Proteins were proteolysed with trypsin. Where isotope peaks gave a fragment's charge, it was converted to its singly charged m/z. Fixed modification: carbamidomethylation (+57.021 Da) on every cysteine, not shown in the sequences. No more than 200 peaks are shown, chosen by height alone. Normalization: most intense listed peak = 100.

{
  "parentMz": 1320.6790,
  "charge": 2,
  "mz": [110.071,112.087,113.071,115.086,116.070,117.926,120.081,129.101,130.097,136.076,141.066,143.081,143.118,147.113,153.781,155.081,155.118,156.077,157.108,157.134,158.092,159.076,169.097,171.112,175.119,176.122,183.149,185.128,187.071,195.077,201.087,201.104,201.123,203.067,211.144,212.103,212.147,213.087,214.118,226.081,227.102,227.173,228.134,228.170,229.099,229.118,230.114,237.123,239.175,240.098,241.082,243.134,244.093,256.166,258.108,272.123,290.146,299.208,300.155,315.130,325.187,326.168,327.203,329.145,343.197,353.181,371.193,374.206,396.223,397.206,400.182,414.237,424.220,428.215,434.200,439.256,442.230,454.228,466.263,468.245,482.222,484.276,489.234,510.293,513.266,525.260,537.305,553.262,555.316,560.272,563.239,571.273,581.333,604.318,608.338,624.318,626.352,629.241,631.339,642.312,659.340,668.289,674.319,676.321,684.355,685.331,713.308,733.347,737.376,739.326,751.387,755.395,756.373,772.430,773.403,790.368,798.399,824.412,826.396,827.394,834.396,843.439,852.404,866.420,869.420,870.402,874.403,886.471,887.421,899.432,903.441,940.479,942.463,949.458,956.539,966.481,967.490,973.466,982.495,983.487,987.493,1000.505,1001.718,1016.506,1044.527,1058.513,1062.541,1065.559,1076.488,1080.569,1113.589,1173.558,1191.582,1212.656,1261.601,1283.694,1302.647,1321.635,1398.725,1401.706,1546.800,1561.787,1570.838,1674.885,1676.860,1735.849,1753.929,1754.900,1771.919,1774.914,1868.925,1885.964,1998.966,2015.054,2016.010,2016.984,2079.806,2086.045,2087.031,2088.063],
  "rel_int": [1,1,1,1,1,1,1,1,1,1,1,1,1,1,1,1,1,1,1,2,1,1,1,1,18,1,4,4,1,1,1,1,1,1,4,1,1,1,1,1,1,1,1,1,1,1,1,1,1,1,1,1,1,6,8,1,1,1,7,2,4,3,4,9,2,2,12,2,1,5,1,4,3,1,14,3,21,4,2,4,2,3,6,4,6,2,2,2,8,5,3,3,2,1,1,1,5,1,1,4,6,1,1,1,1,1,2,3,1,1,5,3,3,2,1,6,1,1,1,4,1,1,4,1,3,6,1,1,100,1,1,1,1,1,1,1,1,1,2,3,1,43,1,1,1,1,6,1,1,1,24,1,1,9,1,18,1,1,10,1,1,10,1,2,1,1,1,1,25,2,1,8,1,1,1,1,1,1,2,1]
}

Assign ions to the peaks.
y1 = 175.12; y2 = 290.15; y4 = 434.20; y5 = 563.24; y6 = 676.32; y7 = 733.35; y8 = 790.37; y9 = 887.42; y10 = 1000.51; y11 = 1113.59; y12 = 1212.66; y13 = 1283.69; y14 = 1398.73; y15 = 1561.79; y17 = 1771.92; y17 2+ = 886.47; y18 = 1885.96; y20 = 2086.05; b2 = 185.13; b3 = 300.16; b4 = 371.19; b5 = 442.23; b6 = 555.32; b7 = 626.35; b8 = 755.40; b10 = 966.48; b17 = 1753.93; y1-H2O = 157.11; y1-NH3 = 158.09; y9-NH3 = 870.40; y10-H2O = 982.50; y10-NH3 = 983.49; y17-NH3 = 1754.90; y18-NH3 = 1868.93; b4-H2O = 353.18; b5-H2O = 424.22; b6-H2O = 537.31; b7-H2O = 608.34; b8-H2O = 737.38; b9-NH3 = 852.40; b10-NH3 = 949.46; b11-NH3 = 1062.54; a2 = 157.13; a4 = 343.20; a5 = 414.24; AA-CO internal = 115.09; AA internal = 143.08; AV-CO internal = 143.12; PG internal = 155.08; DA-CO internal = 159.08; AV internal = 171.11; PI-CO internal = 183.15; DA internal = 187.07; AE internal = 201.09; LD-CO internal = 201.12; SD internal = 203.07; PI internal = 211.14; NP internal = 212.10; EN-H2O internal = 226.08; IL internal = 227.17; GGL internal = 228.13; LD internal = 229.12; LE internal = 243.13; EN internal = 244.09; AAL internal = 256.17; DAA internal = 258.11; AEN internal = 315.13; NPI internal = 325.19; AALA internal = 327.20; PIY internal = 374.21; LAEN internal = 428.22; ENPI internal = 454.23; PIYD internal = 489.23; PIYDA internal = 560.27; PIYDAV internal = 659.34; immonium R-NH3 = 112.09; immonium Y = 136.08; y1 13C = 176.12; PI internal 13C = 212.15

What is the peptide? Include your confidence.
ALDAALAENPIYDAVILPGGLEGSDR
Match confidence: confident

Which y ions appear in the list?
y1, y2, y4, y5, y6, y7, y8, y9, y10, y11, y12, y13, y14, y15, y17, y18 and y20.

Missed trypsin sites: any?
The peptide contains none.

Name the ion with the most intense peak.
m/z 887.421 is y9: the last 9 residues (PGGLEGSDR), charge 1+.

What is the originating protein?
Protein dj-1beta-like (LOC118280343, A0A9R0F3N4, Spodoptera frugiperda), residues 92 to 117 (shared; other genes: 1).